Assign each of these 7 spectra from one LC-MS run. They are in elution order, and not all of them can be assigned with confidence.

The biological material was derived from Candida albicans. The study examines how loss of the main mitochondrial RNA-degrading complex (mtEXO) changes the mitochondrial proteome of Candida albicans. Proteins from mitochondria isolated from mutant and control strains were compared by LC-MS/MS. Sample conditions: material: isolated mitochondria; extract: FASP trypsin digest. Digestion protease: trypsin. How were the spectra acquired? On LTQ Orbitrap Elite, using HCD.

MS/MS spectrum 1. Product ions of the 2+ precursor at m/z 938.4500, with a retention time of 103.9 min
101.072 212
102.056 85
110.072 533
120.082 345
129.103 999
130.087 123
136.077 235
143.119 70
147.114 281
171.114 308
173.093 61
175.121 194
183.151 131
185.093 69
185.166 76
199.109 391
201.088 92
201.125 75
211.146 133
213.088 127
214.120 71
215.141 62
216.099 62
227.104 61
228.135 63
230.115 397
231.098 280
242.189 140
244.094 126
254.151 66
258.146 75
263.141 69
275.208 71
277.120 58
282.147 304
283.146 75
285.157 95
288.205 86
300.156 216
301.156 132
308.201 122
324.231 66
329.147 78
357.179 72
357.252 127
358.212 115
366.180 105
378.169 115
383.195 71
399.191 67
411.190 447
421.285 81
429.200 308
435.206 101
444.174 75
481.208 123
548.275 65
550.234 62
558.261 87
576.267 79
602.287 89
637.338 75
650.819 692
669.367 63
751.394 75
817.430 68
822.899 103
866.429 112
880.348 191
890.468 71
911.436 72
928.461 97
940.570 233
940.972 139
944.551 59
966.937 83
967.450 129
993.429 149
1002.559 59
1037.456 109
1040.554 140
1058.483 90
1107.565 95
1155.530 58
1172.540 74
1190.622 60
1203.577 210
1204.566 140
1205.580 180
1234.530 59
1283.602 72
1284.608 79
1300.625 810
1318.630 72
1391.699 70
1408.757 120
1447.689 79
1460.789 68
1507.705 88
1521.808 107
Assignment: AEQDLLFFYDDNKEK picked at isotope +1 (tentative, 50%)
Assignments:
y1: 147.114
y8: 1058.483
y10: 1318.630
b2: 201.088
b3: 329.147
b4: 444.174
y1-H2O: 129.103
y1-NH3: 130.087
y2-H2O: 258.146
y10-H2O: 1300.625
y10-H2O²⁺: 650.819
a2: 173.093
QDL internal: 357.179
Q immonium: 101.072
E immonium: 102.056
F immonium: 120.082
Y immonium: 136.077

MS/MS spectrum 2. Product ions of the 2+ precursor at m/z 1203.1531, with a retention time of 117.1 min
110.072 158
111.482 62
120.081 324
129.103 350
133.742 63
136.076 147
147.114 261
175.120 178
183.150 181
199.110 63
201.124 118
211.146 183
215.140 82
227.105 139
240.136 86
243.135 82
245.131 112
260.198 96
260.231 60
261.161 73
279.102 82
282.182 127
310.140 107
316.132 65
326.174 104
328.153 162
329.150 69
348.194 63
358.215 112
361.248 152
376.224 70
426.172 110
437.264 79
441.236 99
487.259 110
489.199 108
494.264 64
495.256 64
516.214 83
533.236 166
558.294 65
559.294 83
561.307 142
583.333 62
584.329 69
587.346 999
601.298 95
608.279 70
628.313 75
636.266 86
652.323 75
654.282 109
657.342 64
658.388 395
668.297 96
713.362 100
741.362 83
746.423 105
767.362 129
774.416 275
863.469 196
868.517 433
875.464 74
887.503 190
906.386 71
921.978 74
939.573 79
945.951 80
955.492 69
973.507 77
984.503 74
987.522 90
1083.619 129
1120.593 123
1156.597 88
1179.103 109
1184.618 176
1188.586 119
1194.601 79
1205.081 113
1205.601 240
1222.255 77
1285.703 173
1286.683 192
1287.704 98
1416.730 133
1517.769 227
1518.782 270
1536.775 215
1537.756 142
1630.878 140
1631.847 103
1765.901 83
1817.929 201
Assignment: KIGFDNVITMTTGSAPIAPETIK picked at isotope +1 (confident, 99%)
Assignments:
y1: 147.114
y2: 260.198
y3: 361.248
y5: 587.346
y6: 658.388
y8: 868.517
y11: 1083.619
y13: 1285.703
y14: 1416.730
y15: 1517.769
y16: 1630.878
b5: 561.307
b7: 774.416
b8: 887.503
b15: 1536.775
b18: 1817.929
y1-H2O: 129.103
b3-NH3: 282.182
b6-H2O: 657.342
b15-H2O: 1518.782
b22-H2O²⁺: 1120.593
a7: 746.423
PET-H2O internal: 310.140
PET internal: 328.153
PETI internal: 441.236
F immonium: 120.081

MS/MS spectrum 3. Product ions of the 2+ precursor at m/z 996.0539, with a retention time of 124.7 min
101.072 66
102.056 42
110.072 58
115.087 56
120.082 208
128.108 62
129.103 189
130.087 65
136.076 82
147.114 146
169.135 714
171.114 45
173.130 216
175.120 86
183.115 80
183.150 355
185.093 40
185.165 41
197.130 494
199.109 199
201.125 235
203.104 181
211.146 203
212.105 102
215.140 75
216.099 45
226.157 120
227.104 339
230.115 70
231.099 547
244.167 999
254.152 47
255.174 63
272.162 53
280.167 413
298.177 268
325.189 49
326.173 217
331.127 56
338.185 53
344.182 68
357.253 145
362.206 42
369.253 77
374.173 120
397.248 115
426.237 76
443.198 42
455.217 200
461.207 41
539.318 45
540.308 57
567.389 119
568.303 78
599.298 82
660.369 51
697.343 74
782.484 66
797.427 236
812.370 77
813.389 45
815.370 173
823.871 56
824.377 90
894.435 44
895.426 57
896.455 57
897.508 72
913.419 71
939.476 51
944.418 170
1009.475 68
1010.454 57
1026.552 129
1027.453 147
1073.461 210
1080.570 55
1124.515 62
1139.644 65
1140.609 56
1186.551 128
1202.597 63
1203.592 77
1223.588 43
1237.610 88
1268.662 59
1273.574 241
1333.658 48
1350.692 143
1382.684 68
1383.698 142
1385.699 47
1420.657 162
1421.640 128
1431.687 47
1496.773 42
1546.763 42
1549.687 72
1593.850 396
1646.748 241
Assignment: VTPVPLDEIEDTNPIIPK picked at isotope +1 (fairly confident, 90%)
Assignments:
y1: 147.114
y2: 244.167
y3: 357.253
y5: 567.389
y7: 782.484
y8: 897.508
y9: 1026.552
y10: 1139.644
y12: 1383.698
y14: 1593.850
y14²⁺: 797.427
b2: 201.125
b3: 298.177
b4: 397.248
y1-H2O: 129.103
y1-NH3: 130.087
y2-H2O: 226.157
b2-H2O: 183.115
b3-H2O: 280.167
a2: 173.130
a4: 369.253
NPI internal: 325.189
PLD internal: 326.173
DTN internal: 331.127
TNPI internal: 426.237
PLDE internal: 455.217
PLDEI internal: 568.303
PLDEIE internal: 697.343
E immonium: 102.056

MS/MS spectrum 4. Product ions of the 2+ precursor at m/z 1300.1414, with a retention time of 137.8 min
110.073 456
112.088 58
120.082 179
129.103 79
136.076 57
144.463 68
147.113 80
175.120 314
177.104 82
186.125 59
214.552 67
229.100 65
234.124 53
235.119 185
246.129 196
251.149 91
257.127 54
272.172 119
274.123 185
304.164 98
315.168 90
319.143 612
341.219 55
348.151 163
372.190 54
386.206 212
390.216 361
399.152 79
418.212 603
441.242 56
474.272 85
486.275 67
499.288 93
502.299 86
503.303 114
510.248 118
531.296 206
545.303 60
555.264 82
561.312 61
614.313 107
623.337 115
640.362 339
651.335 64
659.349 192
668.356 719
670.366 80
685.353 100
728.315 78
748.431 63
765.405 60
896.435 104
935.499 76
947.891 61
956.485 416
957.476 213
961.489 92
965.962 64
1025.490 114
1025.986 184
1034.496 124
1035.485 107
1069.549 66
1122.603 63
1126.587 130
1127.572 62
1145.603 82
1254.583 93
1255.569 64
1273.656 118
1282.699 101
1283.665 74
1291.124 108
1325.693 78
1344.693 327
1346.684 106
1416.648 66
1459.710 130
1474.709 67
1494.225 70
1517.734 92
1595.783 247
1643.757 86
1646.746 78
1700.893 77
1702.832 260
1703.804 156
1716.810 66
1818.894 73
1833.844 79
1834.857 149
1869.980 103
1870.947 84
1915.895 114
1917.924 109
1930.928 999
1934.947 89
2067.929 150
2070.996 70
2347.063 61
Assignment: GFNVIHPMGWDAFGLPAENAAVER picked at isotope +1 (confident, 99%)
Assignments:
y1: 175.120
y2: 304.164
y4: 474.272
y5: 545.303
y6: 659.349
y9: 956.485
y10: 1069.549
y11: 1126.587
y12: 1273.656
y13: 1344.693
y14: 1459.710
y16: 1702.832
y17: 1833.844
y18: 1930.928
y18²⁺: 965.962
y19²⁺: 1034.496
b3: 319.143
b4: 418.212
b5: 531.296
b6: 668.356
b7: 765.405
b8: 896.435
b11: 1254.583
y3-NH3: 386.206
y19-H2O²⁺: 1025.490
y19-NH3²⁺: 1025.986
b6-NH3: 651.335
a2: 177.104
a4: 390.216
a5: 503.303
a6: 640.362
parent-NH3²⁺: 1291.124
PM internal: 229.100
HP internal: 235.119
IH internal: 251.149
NAA internal: 257.127
H immonium: 110.073
R-NH3 immonium: 112.088
F immonium: 120.082
y17 M+1: 1834.857

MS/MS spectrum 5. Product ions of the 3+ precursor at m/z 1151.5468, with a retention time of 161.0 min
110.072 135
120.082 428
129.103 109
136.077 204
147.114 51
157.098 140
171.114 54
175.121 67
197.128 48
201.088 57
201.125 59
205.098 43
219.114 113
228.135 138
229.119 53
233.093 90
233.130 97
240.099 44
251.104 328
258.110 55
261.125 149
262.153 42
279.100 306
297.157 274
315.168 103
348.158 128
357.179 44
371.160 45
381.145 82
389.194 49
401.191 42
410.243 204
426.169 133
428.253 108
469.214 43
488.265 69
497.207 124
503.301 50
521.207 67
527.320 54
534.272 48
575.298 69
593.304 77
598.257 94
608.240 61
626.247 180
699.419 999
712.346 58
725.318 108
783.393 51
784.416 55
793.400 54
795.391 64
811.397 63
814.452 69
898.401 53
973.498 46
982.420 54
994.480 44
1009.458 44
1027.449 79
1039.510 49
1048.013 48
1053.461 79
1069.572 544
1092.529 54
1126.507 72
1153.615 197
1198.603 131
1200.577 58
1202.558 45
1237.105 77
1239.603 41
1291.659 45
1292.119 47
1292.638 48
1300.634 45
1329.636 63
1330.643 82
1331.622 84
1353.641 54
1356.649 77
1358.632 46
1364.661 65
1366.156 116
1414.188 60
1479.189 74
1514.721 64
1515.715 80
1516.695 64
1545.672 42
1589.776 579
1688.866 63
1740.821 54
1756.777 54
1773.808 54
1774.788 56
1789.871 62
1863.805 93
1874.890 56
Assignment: N(deam)YFAEVEQAAFSPAHTVPYMEPSADPVLQSR (confident, 98%)
Assignments:
y1: 175.121
y2: 262.153
y4: 503.301
y6: 699.419
y7: 814.452
y10: 1069.572
y11: 1198.603
y12: 1329.636
y14: 1589.776
y14²⁺: 795.391
y15: 1688.866
y16: 1789.871
y19²⁺: 1048.013
y22²⁺: 1200.577
y25²⁺: 1364.661
y26²⁺: 1414.188
b2: 279.100
b3: 426.169
b4: 497.207
b5: 626.247
b6: 725.318
b8: 982.420
b9: 1053.461
y19-NH3²⁺: 1039.510
b5-H2O: 608.240
a2: 251.104
a4: 469.214
a5: 598.257
VP internal: 197.128
AE internal: 201.088
TV internal: 201.125
FA internal: 219.114
EV internal: 229.119
PY-CO internal: 233.130
EQ-H2O internal: 240.099
EQ internal: 258.110
PY internal: 261.125
FAE internal: 348.158
VEQ internal: 357.179
PSAD internal: 371.160
VLQS internal: 428.253
PYME internal: 521.207
H immonium: 110.072
F immonium: 120.082
Y immonium: 136.077
y12 M+1: 1330.643

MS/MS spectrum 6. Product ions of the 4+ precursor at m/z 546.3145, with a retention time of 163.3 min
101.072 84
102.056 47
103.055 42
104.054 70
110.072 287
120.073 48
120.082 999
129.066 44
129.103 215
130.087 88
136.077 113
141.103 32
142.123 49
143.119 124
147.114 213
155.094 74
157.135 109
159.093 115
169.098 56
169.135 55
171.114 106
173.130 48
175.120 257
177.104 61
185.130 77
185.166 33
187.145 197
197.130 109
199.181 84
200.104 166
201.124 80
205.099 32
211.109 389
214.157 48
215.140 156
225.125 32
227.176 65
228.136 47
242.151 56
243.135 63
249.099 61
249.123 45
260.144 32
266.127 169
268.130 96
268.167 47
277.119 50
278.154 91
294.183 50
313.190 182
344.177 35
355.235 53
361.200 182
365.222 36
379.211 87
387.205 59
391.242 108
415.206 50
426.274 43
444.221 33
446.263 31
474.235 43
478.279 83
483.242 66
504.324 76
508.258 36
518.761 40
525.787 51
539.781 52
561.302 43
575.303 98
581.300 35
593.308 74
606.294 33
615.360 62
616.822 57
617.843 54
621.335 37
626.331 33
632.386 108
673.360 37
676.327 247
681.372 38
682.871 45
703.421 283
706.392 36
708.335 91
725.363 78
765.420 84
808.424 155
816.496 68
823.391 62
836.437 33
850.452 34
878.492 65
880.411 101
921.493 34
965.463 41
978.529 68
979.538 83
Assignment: HQLVDDKEIALTIAQLLMK picked at isotope +3 (confident, 99%)
Assignments:
y1: 147.114
y2: 278.154
y3: 391.242
y4: 504.324
y5: 632.386
y6: 703.421
y7: 816.496
b2: 266.127
b3: 379.211
b4: 478.279
b5: 593.308
b6: 708.335
b7: 836.437
b8: 965.463
b8²⁺: 483.242
b9²⁺: 539.781
b10²⁺: 575.303
y1-H2O: 129.103
y1-NH3: 130.087
y2-H2O: 260.144
y5-NH3: 615.360
b2-NH3: 249.099
b3-H2O: 361.200
b8-H2O²⁺: 474.235
b12-H2O²⁺: 673.360
b14-H2O²⁺: 765.420
IAQ internal: 313.190
QLL internal: 355.235
IAQL internal: 426.274
Q immonium: 101.072
E immonium: 102.056
M immonium: 104.054
H immonium: 110.072

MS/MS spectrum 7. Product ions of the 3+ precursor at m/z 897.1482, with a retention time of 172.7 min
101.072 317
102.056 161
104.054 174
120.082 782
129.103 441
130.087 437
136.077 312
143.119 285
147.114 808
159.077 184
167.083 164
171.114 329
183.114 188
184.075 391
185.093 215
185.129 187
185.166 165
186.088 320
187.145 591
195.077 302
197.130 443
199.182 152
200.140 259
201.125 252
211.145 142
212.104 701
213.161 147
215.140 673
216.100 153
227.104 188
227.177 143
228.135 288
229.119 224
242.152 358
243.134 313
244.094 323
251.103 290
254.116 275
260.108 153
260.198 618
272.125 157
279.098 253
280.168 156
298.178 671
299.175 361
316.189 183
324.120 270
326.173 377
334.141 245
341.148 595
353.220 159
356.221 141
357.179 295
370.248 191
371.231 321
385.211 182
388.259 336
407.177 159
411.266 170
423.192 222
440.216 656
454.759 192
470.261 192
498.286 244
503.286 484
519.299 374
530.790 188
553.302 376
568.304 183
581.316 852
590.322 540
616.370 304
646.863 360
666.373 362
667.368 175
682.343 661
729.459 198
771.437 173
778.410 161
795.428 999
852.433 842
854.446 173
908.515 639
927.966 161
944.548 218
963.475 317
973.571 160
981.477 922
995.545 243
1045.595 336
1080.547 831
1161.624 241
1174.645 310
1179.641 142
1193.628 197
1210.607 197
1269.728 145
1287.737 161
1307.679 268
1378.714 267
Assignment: NPEVIELLSTTIANLVEGEFMQLK picked at isotope +1 (confident, 99%)
Assignments:
y1: 147.114
y2: 260.198
y3: 388.259
y4: 519.299
y5: 666.373
y7: 852.433
y8: 981.477
y9: 1080.547
y10: 1193.628
y11: 1307.679
y12: 1378.714
y21²⁺: 1174.645
b2: 212.104
b3: 341.148
b4: 440.216
b5: 553.302
b6: 682.343
b7: 795.428
b8: 908.515
b9: 995.545
y1-H2O: 129.103
y1-NH3: 130.087
y3-H2O: 370.248
y3-NH3: 371.231
y8-H2O: 963.475
b2-NH3: 195.077
b3-NH3: 324.120
b4-NH3: 423.192
b7-NH3: 778.410
b11-H2O: 1179.641
LS-H2O internal: 183.114
IA internal: 185.129
VI-CO internal: 185.166
AN internal: 186.088
TI-CO internal: 187.145
TI-H2O internal: 197.130
LL-CO internal: 199.182
NL-CO internal: 200.140
LS internal: 201.125
VI internal: 213.161
TI internal: 215.140
PE internal: 227.104
LL internal: 227.177
NL internal: 228.135
EV internal: 229.119
QL internal: 242.152
IE internal: 243.134
MQ internal: 260.108
TTI-H2O internal: 298.178
IAN internal: 299.175
TTI internal: 316.189
PEV internal: 326.173
GEF internal: 334.141
IEL internal: 356.221
FMQ internal: 407.177
PEVIE internal: 568.304
Q immonium: 101.072
E immonium: 102.056
M immonium: 104.054
F immonium: 120.082